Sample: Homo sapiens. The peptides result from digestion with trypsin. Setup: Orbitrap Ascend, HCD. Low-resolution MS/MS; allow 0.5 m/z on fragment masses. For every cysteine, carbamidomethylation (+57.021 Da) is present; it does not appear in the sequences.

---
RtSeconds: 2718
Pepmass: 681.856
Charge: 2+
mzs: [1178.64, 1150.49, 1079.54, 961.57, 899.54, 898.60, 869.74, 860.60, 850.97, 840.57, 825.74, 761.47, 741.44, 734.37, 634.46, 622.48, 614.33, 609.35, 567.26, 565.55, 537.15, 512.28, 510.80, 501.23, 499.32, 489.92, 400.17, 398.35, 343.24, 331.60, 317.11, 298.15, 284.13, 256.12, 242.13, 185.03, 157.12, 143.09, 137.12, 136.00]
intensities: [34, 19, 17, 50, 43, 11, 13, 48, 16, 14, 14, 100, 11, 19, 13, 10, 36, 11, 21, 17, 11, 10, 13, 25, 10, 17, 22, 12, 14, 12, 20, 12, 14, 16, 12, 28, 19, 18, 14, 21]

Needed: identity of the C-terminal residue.
Arginine, symbol R.

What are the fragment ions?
{"157.12": "a2", "185.03": "y1 or b2", "242.13": "b3", "343.24": "y3", "400.17": "y4", "501.23": "y5", "614.33": "y6", "761.47": "y7", "860.60": "y8", "961.57": "y9", "1178.64": "y11"}

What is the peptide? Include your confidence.
1) LAGCTVFITGASR(+10.01) - near certain, 99%

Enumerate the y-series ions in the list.
y3, y4, y5, y6, y7, y8, y9 and y11.